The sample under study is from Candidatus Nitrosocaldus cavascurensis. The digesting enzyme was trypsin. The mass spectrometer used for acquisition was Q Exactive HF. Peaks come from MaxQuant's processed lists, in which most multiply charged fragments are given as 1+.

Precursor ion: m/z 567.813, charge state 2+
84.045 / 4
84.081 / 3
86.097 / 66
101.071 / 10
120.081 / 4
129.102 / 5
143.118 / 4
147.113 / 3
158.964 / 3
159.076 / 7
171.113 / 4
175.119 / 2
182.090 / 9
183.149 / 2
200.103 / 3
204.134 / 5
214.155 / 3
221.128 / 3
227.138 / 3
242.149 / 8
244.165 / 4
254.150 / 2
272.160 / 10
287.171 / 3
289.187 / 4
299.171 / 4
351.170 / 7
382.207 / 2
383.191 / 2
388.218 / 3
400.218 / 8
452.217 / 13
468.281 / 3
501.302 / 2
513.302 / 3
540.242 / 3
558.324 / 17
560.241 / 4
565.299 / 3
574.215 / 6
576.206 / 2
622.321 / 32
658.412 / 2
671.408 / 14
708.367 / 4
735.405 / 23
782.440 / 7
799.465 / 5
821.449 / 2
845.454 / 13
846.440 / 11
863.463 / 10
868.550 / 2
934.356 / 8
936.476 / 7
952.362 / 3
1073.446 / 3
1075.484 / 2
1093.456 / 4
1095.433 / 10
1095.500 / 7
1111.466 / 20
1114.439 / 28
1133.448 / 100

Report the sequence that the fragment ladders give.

Precursor at m/z 567.813 and 2+, hence neutral mass 1133.611 Da.

For the y series, read from the C-terminus and start from water plus a proton (19.018):
y1 147.113: +128.095 = K
y2 204.134: +57.021 = G
y3 351.170: +147.036 = M(+15.99)
y4 452.217: +101.047 = T
y5 565.299: +113.082 = L/I
y6 622.321: +57.022 = G
y7 735.405: +113.084 = L/I
y8 863.463: +128.058 = Q
Step from the last y ion to MH+: 271.16 = residues left unassigned

b ladder, read from the N-terminal end, beginning with a proton (1.007):
b2 159.076: +158.069 = a gap consistent with A + S, or G + T
b3 272.160: +113.084 = L/I
b4 400.218: +128.058 = Q
b5 513.302: +113.084 = L/I

The steps fix [158.069 Da]LQLGLTM[Oxidation]GK, where a mass stands for residues that they leave open. Leu and Ile weigh the same, so both are written L.

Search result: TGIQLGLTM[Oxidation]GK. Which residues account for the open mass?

158.069: TG, 158.069 by calculation
Whole peptide: calculated 1133.611 Da, measured 1133.611.

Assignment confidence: almost certain, 99%
Assigned peaks: imm. Q-NH3 (84.045), imm. K-NH3 (84.081), imm. L/I (86.097), imm. Q (101.071), y1-H2O (129.102), y1 (147.113), b2 (159.076), y2 (204.134), a3 (244.165), b3-H2O (254.150), b3 (272.160), y3-CH4SO (287.171), int(GIQ) (299.171), y3 (351.170), b4-H2O (382.207), b4-NH3 (383.191), y4-CH4SO (388.218), b4 (400.218), y4 (452.217), y5-CH4SO (501.302), b5 (513.302), y6-CH4SO (558.324), y5 (565.299), y6 (622.321), y7-CH4SO (671.408), y7 (735.405), y8-CH4SO (799.465), y8-H2O (845.454), y8-NH3 (846.440), y8 (863.463)